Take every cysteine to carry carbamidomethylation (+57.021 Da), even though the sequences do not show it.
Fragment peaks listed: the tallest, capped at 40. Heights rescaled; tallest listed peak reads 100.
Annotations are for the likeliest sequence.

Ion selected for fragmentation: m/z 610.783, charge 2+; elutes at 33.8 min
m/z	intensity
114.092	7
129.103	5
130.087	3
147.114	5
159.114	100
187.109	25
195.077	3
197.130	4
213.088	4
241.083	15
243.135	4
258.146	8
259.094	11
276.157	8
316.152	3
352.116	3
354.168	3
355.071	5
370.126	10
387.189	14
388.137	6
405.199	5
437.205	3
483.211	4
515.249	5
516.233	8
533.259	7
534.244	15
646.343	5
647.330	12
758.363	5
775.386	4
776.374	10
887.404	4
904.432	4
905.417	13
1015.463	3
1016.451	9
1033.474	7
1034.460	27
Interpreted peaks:
147.114,y1 +K
276.157,y2 +E
405.199,y3 +Q(+0.98)
534.244,y4 +E
647.330,y5 +I
776.374,y6 +E
905.417,y7 +E
1034.460,y8 +E
187.109,b2 +SV
316.152,b3 +E
129.103,y1-H2O
130.087,y1-NH3
258.146,y2-H2O
387.189,y3-H2O
516.233,y4-H2O
758.363,y6-H2O
887.404,y7-H2O
1016.451,y8-H2O
159.114,a2
241.083,internal EE-H2O
243.135,internal EI
259.094,internal EE
370.126,internal EEE-H2O
388.137,internal EEE
Potential peptides:
* SVEEEIEQ(+0.98)EK | confident, 99%
Formula: C50H81N11O24 | Share of listed intensity explained: 82% | Bond coverage: 8 of 9 | Protein: Intraflagellar transport protein 74 homolog (IFT74, Q96LB3) | Species: Homo sapiens | Precursor neutral mass: 1219.551 Da | Residues the ladder does not order: S1-V2

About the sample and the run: Species of origin: Homo sapiens. Protease for the digest: trypsin. Frag. method: HCD.